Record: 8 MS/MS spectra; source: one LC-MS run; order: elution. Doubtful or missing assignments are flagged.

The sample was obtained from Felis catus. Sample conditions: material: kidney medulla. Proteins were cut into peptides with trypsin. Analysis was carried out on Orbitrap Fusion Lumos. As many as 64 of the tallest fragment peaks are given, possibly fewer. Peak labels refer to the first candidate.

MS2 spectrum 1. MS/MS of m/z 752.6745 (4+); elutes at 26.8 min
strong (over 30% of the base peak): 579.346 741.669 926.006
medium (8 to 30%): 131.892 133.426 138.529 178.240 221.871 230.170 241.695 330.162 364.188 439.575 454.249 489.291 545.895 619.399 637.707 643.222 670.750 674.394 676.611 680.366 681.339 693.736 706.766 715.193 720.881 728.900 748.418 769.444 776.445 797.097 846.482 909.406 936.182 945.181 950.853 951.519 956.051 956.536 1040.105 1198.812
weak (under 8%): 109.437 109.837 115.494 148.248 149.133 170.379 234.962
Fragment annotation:
y4	619.399
y9++	579.346
y11++ +SD	680.366
y12++ +P	728.900
y14++ +PK(tmt)	956.051
y14+++	637.707
y16++ +PA	1040.105
y16+++	693.736
y20++++	674.394
b11++	776.445
b14++ +PSD	926.006
b19+++	797.097
p-NH3++++	748.418
intact tag	230.170
What it could be:
#1 TPDGNK(tmt)SPAPK(tmt)PSDLRPGDVSGK(tmt) - high, 85%
#2 something else - very low, 15%

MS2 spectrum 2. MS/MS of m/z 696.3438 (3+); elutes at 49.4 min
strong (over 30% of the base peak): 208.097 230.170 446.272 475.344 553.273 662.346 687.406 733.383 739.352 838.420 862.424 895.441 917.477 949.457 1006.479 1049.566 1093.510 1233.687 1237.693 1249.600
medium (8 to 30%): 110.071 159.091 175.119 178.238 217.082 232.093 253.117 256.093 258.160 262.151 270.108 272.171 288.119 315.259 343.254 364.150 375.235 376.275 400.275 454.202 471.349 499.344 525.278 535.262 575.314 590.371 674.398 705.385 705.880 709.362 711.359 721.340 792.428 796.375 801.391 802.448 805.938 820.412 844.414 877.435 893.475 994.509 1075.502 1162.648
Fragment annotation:
y1 +R	175.119
y2 +S	262.151
y3 +L	375.235
y4 +A	446.272
y5 +E	575.314
y6 +S	662.346
y7 +A	733.383
y8 +E	862.424
y9 +S	949.457
y10 +G	1006.479
y11 +S	1093.510
y13 +GV	1249.600
b5	454.202
b6 +V	553.273
b7 +W	739.352
b8 +V	838.420
b9 +G	895.441
b10 +V	994.509
y8-H2O	844.414
y11-H2O	1075.502
b6-H2O	535.262
b7-H2O	721.340
b8-H2O	820.412
b9-H2O	877.435
a6	525.278
a7	711.359
int SE	217.082
int SGS	232.093
int SEA-H2O	270.108
int SEA	288.119
immonium H	110.071
immonium W	159.091
What it could be:
#1 GTHTGVWVGVSGSEASEALSR - very high, 99%

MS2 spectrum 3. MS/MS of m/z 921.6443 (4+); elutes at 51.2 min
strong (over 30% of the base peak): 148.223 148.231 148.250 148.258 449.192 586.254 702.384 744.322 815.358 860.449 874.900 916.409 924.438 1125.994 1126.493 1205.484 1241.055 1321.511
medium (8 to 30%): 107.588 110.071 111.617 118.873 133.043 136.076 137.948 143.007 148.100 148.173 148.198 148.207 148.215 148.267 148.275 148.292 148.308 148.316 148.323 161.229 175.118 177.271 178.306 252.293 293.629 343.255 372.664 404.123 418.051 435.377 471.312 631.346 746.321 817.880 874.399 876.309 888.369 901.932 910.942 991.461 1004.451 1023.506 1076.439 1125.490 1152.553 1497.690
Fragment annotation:
y1 +R	175.118
y3 +NC(cam)	449.192
y4 +H	586.254
y4++	293.629
y6 +GT	744.322
y6++	372.664
y7 +A	815.358
y8 +T	916.409
y9 +C(cam)	1076.439
y10 +E	1205.484
b1 +(tmt)-I	343.255
b2 +Q	471.312
b3 +C(cam)	631.346
b4 +A	702.384
b6 +TG	860.449
b7 +Y	1023.506
b8 +E	1152.553
b13++	874.399
b17++	1125.490
y22-H2O++	1321.511
int C(cam)QD	404.123
immonium H	110.071
immonium C(cam)	133.043
immonium Y	136.076
b13++ isotope	874.900
b17++ isotope	1125.994
b17++ 2nd isotope	1126.493
What it could be:
#1 (tmt)-IQC(cam)ATGYEQSEHNVC(cam)QDIDEC(cam)TAGTHNC(cam)R via the M+1 peak - low, 50%
#2 (tmt)-IQC(cam)ATGYEQSEHN(deam)VC(cam)QDIDEC(cam)TAGTHNC(cam)R - very low, 20%
#3 (tmt)-IQC(cam)ATGYEQ(deam)SEHNVC(cam)QDIDEC(cam)TAGTHNC(cam)R - very low, 20%

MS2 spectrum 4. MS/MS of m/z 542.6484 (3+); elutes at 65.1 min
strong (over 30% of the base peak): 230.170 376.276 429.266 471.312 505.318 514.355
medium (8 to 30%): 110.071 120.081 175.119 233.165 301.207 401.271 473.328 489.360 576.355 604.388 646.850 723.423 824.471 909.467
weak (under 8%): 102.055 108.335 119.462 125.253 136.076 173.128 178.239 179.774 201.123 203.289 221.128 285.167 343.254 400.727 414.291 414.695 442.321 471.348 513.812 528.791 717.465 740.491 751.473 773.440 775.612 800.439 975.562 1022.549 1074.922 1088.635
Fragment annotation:
y1 +K(tmt)	376.276
y2 +E	505.318
y3 +V	604.388
y4 +I	717.465
y6 +EE	975.562
y7 +L	1088.635
b2 +VT	201.123
b8	909.467
b9 +I	1022.549
a2	173.128
immonium E	102.055
immonium H	110.071
intact tag	230.170
What it could be:
#1 VTVTHLEEIVEK(tmt) - very high, 99%

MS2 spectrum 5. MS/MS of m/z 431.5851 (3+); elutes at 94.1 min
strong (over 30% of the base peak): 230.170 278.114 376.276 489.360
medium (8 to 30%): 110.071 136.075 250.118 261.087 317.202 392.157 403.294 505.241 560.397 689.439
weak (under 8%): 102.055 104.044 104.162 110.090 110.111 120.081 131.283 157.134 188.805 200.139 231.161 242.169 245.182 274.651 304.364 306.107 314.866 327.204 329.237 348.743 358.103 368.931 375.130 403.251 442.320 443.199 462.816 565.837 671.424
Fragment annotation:
y1 +K(tmt)	376.276
y2 +L	489.360
y2++	245.182
y3 +A	560.397
y4 +E	689.439
b2 +NY	278.114
b3 +N	392.157
b4 +L	505.241
y4-H2O	671.424
b2-NH3	261.087
b3-NH3	375.130
a2	250.118
int NLV	327.204
immonium E	102.055
immonium Y	136.075
intact tag	230.170
What it could be:
#1 NYNLVEALK(tmt) - very high, 99%

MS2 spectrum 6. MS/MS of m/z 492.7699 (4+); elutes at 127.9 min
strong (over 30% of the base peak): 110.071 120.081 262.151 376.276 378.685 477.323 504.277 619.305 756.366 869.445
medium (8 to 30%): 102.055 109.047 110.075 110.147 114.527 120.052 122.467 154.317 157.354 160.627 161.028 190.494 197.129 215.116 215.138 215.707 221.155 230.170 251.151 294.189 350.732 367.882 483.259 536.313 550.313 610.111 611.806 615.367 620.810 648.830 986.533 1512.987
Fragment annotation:
y2 +SR	262.151
y4 +LE	504.277
y5 +D	619.305
y6 +H	756.366
y6++	378.685
y7 +L	869.445
y10++ +EEI	620.810
b3 +K(tmt)QE	615.367
b6 +LEE	986.533
b7++ +I	550.313
y8-NH3++	483.259
y10-H2O++	611.806
int LH	251.151
immonium E	102.055
immonium H	110.071
intact tag	230.170
What it could be:
#1 K(tmt)QELEEILHDLESR - moderate, 70%
#2 (tmt)-KQELEEILHDLESR - very low, 25%

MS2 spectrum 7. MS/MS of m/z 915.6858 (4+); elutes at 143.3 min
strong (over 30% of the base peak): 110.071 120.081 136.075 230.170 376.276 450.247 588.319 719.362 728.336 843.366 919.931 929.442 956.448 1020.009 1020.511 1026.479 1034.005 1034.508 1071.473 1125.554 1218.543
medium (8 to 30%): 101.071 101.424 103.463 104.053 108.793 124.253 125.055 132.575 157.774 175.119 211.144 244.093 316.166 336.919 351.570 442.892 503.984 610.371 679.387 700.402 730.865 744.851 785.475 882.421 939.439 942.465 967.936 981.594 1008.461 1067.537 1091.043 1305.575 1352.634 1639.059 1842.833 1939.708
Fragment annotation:
y1 +R	175.119
y3 +FQ	450.247
y5 +YD	728.336
y6 +D	843.366
y7 +L	956.448
y8 +D	1071.473
y9 +F	1218.543
y10 +S	1305.575
b4	588.319
b5 +M	719.362
b6 +Y	882.421
b7 +G	939.439
b8 +S	1026.479
b9 +V	1125.554
b12++ +PEH	744.851
b18++	1034.005
b8-H2O	1008.461
b16-H2O++	919.931
int PL	211.144
immonium Q	101.071
immonium M	104.053
immonium H	110.071
immonium F	120.081
immonium Y	136.075
intact tag	230.170
b18++ isotope	1034.508
What it could be:
#1 (tmt)-SAAEMYGSVPEHPSPSPLLSSSFDLDYDFQR via the M+1 peak - very high, 99%

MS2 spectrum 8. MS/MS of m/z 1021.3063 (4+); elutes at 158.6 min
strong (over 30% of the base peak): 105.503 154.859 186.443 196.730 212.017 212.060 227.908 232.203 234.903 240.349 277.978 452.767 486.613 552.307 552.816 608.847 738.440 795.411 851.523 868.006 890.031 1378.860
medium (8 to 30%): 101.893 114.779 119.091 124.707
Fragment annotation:
y11++	890.031
b4	738.440
b5 +L	851.523
b7++ +HD	552.307
b8++ +I	608.847
b12++	795.411
What it could be:
#1 (tmt)-TFFILHDINSDGVLDEQELEALFTK(tmt)ELEK(tmt) via the M+1 peak - low, 60%
#2 something else - low, 40%